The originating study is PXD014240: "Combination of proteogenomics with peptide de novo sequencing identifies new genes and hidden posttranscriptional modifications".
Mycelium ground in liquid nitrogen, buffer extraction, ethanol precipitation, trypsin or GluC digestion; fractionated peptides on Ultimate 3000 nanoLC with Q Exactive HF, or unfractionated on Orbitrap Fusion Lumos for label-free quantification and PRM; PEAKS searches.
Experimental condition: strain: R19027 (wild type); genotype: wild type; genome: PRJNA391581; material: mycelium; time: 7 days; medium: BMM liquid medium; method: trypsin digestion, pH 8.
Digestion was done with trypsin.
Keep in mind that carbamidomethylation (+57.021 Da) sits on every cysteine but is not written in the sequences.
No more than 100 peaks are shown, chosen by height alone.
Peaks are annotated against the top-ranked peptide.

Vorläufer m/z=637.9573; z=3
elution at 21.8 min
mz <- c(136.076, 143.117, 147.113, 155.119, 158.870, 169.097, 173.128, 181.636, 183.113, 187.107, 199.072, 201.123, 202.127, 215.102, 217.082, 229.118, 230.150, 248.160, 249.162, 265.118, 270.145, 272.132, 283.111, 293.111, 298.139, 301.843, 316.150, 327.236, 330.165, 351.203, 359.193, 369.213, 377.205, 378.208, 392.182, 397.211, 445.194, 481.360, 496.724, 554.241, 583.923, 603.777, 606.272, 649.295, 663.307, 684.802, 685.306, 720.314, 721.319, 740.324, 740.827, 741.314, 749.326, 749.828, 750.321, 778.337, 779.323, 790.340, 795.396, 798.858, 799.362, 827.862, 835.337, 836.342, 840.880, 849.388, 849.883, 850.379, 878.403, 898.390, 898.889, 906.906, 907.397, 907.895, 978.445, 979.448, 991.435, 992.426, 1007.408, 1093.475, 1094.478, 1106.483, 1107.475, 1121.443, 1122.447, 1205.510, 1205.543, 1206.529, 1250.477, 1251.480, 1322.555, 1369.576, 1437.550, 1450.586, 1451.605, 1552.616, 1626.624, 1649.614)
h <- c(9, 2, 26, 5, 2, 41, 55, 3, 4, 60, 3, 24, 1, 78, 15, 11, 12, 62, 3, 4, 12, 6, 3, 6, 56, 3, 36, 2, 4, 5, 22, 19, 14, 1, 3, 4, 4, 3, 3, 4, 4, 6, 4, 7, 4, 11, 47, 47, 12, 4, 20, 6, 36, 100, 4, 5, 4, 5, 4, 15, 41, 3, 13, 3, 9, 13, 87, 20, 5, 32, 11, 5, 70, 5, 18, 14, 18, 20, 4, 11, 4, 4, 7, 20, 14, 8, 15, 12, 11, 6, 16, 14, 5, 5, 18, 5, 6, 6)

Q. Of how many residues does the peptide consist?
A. 16 residues in total.

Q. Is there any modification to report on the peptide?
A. Yes; deamidation on N10.

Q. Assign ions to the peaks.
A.
136.08	imm(Y)
147.11	y1+
173.13	int(TV-CO)
183.11	int(TV-H2O)
187.11	a2+
199.07	int(DT-H2O)
201.12	int(TV)
202.13	int(TV) 13C
215.10	b2+
217.08	int(DT)
229.12	int(VE)
230.15	y2-H2O+
248.16	y2+
249.16	y2+ 13C
265.12	int(EY-CO)
272.13	int(DR)
293.11	int(EY)
298.14	b3-H2O+
316.15	b3+
330.17	int(TVE)
359.19	y3-H2O+
377.21	y3+
378.21	y3+ 13C
392.18	int(VEY)
397.21	b4-H2O+
445.19	int(DTVE)
606.27	y5+
684.80	y11++
720.31	y6+
721.32	y6+ 13C
740.32	y12-H2O++
749.33	y12++
790.34	y13-NH3++
798.86	y13++
835.34	y7+
836.34	y7+ 13C
840.88	y14-NH3++
849.39	y14++
898.39	y15-NH3++
898.89	y15-NH3++ 13C
906.91	y15++
991.44	y8+
1106.48	y9+
1205.54	y10+

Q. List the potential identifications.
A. VDTVEYVDRN(deam)NNDETK [strong]; alternatively VDTVEYVDRNN(deam)NDETK [very weak]
These differ only in where the modification sits.

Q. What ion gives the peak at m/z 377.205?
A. m/z 377.205 represents y3+, namely the last 3 residues (ETK), charge 1+.

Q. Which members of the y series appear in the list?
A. y1, y2, y3, y5, y6, y7, y8, y9, y10, y11, y12, y13, y14 and y15.

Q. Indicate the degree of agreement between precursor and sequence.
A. The computed m/z is 637.9571; the error is therefore +0.4 ppm.